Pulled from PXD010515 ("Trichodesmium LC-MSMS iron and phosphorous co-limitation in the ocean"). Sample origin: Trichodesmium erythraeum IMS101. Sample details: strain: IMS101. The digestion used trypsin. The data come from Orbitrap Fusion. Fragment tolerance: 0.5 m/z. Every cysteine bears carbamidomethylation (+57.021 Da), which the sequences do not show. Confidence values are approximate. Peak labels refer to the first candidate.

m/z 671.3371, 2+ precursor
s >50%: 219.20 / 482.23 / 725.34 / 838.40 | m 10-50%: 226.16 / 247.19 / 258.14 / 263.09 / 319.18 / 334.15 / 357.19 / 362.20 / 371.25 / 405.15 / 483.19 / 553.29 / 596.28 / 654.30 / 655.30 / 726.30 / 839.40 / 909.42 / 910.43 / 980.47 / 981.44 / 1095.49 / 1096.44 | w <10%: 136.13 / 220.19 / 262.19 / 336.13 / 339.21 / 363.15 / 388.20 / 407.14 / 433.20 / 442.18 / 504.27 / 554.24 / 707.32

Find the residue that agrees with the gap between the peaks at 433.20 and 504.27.
The residue matching the gap of 71.07 is alanine (A), residue mass 71.04.

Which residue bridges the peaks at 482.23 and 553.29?
Difference 71.06, in line with alanine (A) (residue mass 71.04).

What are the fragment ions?
y2 262.19
y3 319.18
y4 482.23
y5 553.29
y6 654.30
y7 725.34
y8 838.40
y9 909.42
y10 980.47
y11 1095.49
b2 247.19
b3 362.20
b4 433.20
b5 504.27
y7-H2O 707.32
a2 219.20
a3 334.15
a4 405.15
Y immonium 136.13
b3 iso1 363.15
y4 iso1 483.19
y5 iso1 554.24
y6 iso1 655.30
y7 iso1 726.30
y8 iso1 839.40
y9 iso1 910.43
y10 iso1 981.44
y11 iso1 1096.44

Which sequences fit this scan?
VFDAAIATAYGDK
Estimated probability: 0.99

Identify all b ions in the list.
b2, b3, b4 and b5.

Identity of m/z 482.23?
m/z 482.23: y4, the last 4 residues (YGDK), charge 1+.